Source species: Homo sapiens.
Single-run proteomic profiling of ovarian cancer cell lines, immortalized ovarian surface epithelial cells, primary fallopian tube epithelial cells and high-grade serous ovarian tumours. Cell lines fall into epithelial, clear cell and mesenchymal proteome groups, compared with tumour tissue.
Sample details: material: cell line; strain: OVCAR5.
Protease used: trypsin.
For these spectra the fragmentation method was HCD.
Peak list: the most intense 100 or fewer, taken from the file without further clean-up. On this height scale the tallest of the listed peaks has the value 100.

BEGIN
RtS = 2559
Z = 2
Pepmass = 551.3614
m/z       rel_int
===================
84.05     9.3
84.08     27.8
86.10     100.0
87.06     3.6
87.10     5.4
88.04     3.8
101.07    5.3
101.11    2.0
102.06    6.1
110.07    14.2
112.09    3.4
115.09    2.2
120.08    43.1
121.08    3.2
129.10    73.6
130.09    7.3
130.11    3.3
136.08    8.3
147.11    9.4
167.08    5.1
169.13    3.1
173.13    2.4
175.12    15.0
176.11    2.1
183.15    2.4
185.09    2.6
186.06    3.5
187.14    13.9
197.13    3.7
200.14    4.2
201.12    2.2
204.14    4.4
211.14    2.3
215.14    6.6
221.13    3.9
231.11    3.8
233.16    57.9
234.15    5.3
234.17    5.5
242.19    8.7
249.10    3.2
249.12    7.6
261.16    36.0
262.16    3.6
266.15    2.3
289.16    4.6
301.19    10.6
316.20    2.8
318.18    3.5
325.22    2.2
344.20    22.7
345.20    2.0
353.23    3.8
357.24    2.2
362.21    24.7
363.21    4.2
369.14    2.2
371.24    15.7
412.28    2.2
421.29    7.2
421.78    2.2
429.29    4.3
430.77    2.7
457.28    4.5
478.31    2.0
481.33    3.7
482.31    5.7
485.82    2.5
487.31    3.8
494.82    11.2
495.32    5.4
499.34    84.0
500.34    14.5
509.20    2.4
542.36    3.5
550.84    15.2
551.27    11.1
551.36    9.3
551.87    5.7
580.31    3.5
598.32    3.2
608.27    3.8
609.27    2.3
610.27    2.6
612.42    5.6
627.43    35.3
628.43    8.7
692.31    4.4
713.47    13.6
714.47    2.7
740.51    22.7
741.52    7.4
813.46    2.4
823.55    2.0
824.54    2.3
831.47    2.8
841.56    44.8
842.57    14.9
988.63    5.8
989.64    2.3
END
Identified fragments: 84.08 (imm(K-NH3)), 86.10 (imm(L/I)), 87.10 (imm(L/I) 13C), 101.11 (imm(K)), 112.09 (imm(R-NH3)), 120.08 (imm(F)), 121.08 (imm(F) 13C), 129.10 (y1-H2O), 130.09 (y1-NH3), 130.11 (y1-H2O 13C), 147.11 (y1), 169.13 (internal PV-CO), 187.14 (internal TL-CO), 197.13 (internal PV), 215.14 (internal TL), 221.13 (internal FT-CO), 231.11 (internal FT-H2O), 233.16 (a2), 234.17 (a2 13C), 242.19 (internal LK), 249.12 (internal FT), 261.16 (b2), 262.16 (b2 13C), 325.22 (internal KPV), 344.20 (b3-H2O), 345.20 (b3-H2O 13C), 353.23 (internal PVR), 362.21 (b3), 363.21 (b3 13C), 412.28 (y7-H2O++), 421.29 (y7++), 457.28 (b4-H2O), 478.31 (b8++), 481.33 (y4-H2O), 482.31 (y4-NH3), 485.82 (y8-H2O++), 494.82 (y8++), 495.32 (y8++ 13C), 499.34 (y4), 500.34 (y4 13C), 542.36 (p-H2O++), 627.43 (y5), 628.43 (y5 13C), 740.51 (y6), 741.52 (y6 13C), 823.55 (y7-H2O), 824.54 (y7-NH3), 841.56 (y7), 842.57 (y7 13C), 988.63 (y8), 989.64 (y8 13C)
Candidate: IFTLKPVRK (confident, 99%)
PTMs: none | Theoretical neutral mass: 1100.7070 Da | Precursor error: +1.1 ppm | Cleavages seen: 6 of 8 | Taxon: Homo sapiens | Precursor neutral mass: 1100.708 Da | Order taken from the database: P6-R8